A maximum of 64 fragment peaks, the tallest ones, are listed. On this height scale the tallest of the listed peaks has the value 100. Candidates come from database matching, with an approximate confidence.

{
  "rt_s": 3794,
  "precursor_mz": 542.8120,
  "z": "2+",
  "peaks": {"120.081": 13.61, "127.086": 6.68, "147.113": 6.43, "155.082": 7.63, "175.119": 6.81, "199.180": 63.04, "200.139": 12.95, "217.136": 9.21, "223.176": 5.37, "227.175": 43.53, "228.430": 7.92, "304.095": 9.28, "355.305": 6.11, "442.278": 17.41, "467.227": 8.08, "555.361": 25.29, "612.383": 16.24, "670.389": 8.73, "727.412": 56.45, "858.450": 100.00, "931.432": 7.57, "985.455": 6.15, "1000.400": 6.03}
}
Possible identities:
1) LLMGDLAPVR (99%)
Modifications: none | Monoisotopic mass: 1083.6111 Da | Precursor error: -1.5 ppm | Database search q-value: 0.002 | Species: Rattus norvegicus | Precursor neutral mass: 1083.609 Da | Order not fixed by the main ion series: A7-V9
Fragment annotation: y8 = 858.450; a2 = 199.180; y7 = 727.412; b2 = 227.175; y5 = 555.361; y4 = 442.278; int(MGD) = 304.095; y6 = 670.389; y1 = 175.119

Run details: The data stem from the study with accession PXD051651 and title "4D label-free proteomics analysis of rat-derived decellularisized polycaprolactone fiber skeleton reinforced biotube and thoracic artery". Sample organism: Rattus norvegicus. Recorded for this sample: material: decellularized polycaprolactone fiber reinforced biotube. Protein digestion was performed with trypsin. The instrument in this experiment was Orbitrap Fusion; ions were fragmented by HCD.